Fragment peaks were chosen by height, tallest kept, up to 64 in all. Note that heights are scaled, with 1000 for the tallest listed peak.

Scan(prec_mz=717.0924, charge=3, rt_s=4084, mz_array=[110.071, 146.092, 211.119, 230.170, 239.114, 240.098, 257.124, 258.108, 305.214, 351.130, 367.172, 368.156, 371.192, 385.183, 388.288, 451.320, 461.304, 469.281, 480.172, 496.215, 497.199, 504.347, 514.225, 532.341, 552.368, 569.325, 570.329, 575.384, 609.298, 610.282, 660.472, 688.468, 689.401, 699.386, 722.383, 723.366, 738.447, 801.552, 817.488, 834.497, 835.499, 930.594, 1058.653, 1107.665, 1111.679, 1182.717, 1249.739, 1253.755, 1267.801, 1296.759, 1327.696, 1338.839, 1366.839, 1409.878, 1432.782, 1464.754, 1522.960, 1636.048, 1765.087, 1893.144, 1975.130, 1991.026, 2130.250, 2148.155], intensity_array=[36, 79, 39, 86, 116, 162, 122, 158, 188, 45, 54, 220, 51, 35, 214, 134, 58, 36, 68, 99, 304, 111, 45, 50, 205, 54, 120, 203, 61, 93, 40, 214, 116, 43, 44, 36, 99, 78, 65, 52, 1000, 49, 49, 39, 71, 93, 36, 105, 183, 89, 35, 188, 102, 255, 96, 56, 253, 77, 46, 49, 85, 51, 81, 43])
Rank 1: QQQEILAAK[TMTpro]PWTK[TMTpro], secure
Molecular formula: C86[13C]14H163N21[15N]4O26 | Calculated mass: 2148.2552 Da | Mass error: +0.1 ppm | Bond coverage: 11 of 12 | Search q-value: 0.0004 | Taxon: Rattus norvegicus | Residues the ladder does not order: none
Peak assignments:
  239.11 b_2-H2O
  240.10 b_2-NH3
  257.12 b_2
  258.11 int QE
  305.21 cleaved tag
  367.17 b_3-H2O
  368.16 b_3-NH3
  371.19 int QEI
  385.18 b_3
  451.32 y_1
  496.22 b_4-H2O
  497.20 b_4-NH3
  504.35 int AK[TMTpro]
  514.23 b_4
  552.37 y_2
  575.38 int AAK[TMTpro]
  609.30 b_5-H2O
  610.28 b_5-NH3
  688.47 int LAAK[TMTpro]
  722.38 b_6-H2O
  723.37 b_6-NH3
  738.45 y_3
  817.49 y_4-H2O
  835.50 y_4
  1267.80 y_5
  1296.76 b_9-H2O
  1338.84 y_6
  1409.88 y_7
  1522.96 y_8
  1636.05 y_9
  1765.09 y_10
  1893.14 y_11

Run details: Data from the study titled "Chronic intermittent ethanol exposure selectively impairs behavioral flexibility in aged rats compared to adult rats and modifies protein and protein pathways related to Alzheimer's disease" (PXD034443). The specimen is from Rattus norvegicus. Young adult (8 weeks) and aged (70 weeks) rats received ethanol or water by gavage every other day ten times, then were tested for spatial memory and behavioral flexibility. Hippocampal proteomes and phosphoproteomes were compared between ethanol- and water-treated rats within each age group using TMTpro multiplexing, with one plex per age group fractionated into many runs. Recorded for this sample: material: hippocampus; time: young adult (8 weeks old at start); tmt mix: ethanol gavage and water gavage rats; fraction: 8. Protease: trypsin. MS instrument: Q Exactive HF.